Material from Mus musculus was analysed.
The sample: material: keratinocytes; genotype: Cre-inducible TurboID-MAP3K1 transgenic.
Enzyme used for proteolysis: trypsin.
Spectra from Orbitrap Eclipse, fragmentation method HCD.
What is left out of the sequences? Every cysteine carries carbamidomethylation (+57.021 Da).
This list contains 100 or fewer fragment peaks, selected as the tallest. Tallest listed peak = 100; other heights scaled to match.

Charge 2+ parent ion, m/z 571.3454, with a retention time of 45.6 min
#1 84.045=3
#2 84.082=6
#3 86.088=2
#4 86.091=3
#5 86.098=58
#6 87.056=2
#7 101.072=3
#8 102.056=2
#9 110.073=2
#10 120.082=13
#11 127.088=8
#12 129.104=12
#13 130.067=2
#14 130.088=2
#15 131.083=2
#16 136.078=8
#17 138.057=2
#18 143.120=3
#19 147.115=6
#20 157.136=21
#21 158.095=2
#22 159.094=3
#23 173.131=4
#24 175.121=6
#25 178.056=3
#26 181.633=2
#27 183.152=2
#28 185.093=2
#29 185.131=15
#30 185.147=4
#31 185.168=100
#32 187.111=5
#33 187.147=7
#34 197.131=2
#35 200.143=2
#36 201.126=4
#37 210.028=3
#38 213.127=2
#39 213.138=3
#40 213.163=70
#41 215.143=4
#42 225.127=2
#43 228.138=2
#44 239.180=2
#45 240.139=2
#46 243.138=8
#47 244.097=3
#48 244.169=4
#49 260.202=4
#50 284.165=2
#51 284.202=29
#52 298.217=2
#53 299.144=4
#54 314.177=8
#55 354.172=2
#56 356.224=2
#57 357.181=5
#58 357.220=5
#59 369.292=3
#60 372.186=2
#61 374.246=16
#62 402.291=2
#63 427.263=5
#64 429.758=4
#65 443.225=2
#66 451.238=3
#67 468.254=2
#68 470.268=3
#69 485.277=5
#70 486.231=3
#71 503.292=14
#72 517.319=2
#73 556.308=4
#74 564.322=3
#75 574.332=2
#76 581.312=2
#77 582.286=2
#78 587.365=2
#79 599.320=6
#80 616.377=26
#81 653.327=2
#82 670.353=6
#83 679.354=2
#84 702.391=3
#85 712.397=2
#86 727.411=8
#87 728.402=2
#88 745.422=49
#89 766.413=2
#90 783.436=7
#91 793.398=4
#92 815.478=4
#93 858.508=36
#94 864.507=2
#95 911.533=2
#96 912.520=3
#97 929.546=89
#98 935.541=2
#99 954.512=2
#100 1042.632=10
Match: VLAIELENLK
Estimated confidence: confident, 99%
Theoretical neutral mass: 1140.6754 Da
Share of listed intensity explained: 78%
Backbone bonds with an ion: 9 of 9
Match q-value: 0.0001
Protein's organism: Mus musculus
Measured neutral mass: 1140.676 Da
Ion assignments: 84.05 Imm-E-H2O | 84.08 Imm-K-NH3 | 86.10 Imm-L/I | 87.06 Imm-N | 102.06 Imm-E | 129.10 y1-H2O | 130.09 y1-NH3 | 147.12 y1 | 157.14 internal-LA-CO | 185.13 internal-LA | 185.17 a2 | 200.14 internal-NL-CO | 213.16 b2 | 215.14 internal-IE-CO | 225.13 internal-IE-H2O | 228.14 internal-NL | 243.14 internal-IE | 244.10 internal-EN | 260.20 y2 | 284.20 b3 | 298.22 internal-LAI | 314.18 internal-AIE | 354.17 internal-ELE-H2O | 356.22 internal-IEL | 357.18 internal-LEN | 357.22 y3-NH3 | 372.19 internal-ELE | 374.25 y3 | 427.26 internal-LAIE | 429.76 y7++ | 470.27 internal-LENL | 485.28 y4-H2O | 486.23 internal-ELEN | 503.29 y4 | 616.38 y5 | 727.41 y6-H2O | 728.40 y6-NH3 | 745.42 y6 | 858.51 y7 | 911.53 y8-H2O | 912.52 y8-NH3 | 929.55 y8 | 1042.63 y9